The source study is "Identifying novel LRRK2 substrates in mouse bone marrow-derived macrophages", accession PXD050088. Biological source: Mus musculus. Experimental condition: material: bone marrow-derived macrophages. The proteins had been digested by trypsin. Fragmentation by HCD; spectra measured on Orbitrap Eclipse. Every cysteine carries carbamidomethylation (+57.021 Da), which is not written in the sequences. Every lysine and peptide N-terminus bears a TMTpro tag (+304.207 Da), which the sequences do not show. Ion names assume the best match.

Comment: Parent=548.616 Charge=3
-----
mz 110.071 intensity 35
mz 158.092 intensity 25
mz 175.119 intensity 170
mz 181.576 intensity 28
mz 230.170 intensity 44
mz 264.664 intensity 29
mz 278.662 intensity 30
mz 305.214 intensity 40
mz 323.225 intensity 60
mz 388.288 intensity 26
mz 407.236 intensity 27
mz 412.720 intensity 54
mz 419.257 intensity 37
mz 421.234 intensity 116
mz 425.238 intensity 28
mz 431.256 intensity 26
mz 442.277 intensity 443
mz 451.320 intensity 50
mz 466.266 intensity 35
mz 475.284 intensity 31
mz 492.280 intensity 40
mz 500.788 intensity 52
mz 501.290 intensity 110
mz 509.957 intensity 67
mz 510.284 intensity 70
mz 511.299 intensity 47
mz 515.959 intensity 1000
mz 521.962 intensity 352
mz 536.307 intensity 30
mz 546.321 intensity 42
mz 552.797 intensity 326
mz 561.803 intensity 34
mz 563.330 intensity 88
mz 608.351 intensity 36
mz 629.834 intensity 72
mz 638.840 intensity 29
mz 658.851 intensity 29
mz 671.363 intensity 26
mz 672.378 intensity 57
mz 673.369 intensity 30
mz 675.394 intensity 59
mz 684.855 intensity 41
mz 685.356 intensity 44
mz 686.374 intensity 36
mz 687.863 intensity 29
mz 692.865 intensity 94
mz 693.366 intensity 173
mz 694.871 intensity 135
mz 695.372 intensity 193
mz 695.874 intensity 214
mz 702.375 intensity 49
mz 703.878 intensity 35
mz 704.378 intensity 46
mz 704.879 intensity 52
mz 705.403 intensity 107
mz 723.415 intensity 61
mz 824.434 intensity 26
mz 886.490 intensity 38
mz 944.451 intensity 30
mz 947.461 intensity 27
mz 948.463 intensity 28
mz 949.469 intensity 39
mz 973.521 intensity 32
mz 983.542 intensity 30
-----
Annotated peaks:
* 175.119 = y1 +R
* 442.277 = y4 +PGL
* 419.257 = b2 +GG
* 278.662 = b3(2+) +H
* 685.356 = b4 +E
* 421.234 = b5(2+) +R
* 158.092 = y1-NH3
* 511.299 = y5-H3PO4
* 608.351 = y6-H3PO4
* 705.403 = y7-H3PO4
* 431.256 = y8-H3PO4(2+)
* 824.434 = b5-NH3
* 412.720 = b5-NH3(2+)
* 552.797 = b8-H3PO4(2+)
* 629.834 = b10-H3PO4(2+)
* 686.374 = b11-H3PO4(2+)
* 515.959 = precursor-H3PO4(3+)
* 110.071 = immonium H
* 305.214 = intact tag
Proposed sequence: GGHERPPS[Phospho]PGLR - near certain, 99%
Calculated mass: 1642.8265 Da | Explained intensity: 49% | Backbone bonds with an ion: 6 of 11 | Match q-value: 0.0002 | From protein: Pleckstrin homology-like domain family B member 1 (Phldb1, Q6PDH0) | Protein positions: 318-329 | Species: Mus musculus | Order taken from the database: G1-G2, P6-S8, P9-L11